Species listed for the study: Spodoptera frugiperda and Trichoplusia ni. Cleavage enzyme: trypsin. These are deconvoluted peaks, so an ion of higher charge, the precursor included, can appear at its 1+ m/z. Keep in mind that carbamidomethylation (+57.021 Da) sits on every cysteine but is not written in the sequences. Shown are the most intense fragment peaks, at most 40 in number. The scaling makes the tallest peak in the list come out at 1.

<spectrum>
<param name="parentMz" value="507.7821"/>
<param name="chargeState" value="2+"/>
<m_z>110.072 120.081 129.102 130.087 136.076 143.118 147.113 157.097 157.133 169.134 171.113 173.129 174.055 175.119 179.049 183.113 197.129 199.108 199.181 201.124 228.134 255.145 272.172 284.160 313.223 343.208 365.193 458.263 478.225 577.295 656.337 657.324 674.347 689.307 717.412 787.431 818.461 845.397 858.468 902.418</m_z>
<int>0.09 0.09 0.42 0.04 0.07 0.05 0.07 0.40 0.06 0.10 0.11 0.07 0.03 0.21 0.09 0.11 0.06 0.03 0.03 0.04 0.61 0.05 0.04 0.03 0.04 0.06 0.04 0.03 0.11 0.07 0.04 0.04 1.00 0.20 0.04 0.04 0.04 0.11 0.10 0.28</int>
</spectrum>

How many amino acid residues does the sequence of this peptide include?
Its length is 10 residues.

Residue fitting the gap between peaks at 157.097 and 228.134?
Between the peaks lies a gap of 71.037, matching alanine (A), for which the residue mass is 71.037.

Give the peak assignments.
175.119 [y1], 478.225 [y4], 577.295 [y5], 674.347 [y6], 787.431 [y7], 858.468 [y8], 157.097 [b2], 228.134 [b3], 656.337 [y6-H2O], 657.324 [y6-NH3], 129.102 [a2], 143.118 [internal VA-CO], 169.134 [internal PV-CO], 171.113 [internal VA], 197.129 [internal PV], 284.160 [internal PVS]

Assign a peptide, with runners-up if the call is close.
1. GVALPVSSER (99%)

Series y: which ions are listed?
y1, y4, y5, y6, y7 and y8.

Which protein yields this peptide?
ribonuclease III (LOC118280888, A0A9R0F1D7, Spodoptera frugiperda), residues 1545 to 1554 (not unique: other genes encoding it, 3).

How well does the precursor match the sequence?
Calculation gives m/z 507.7826, hence an error of -0.9 ppm.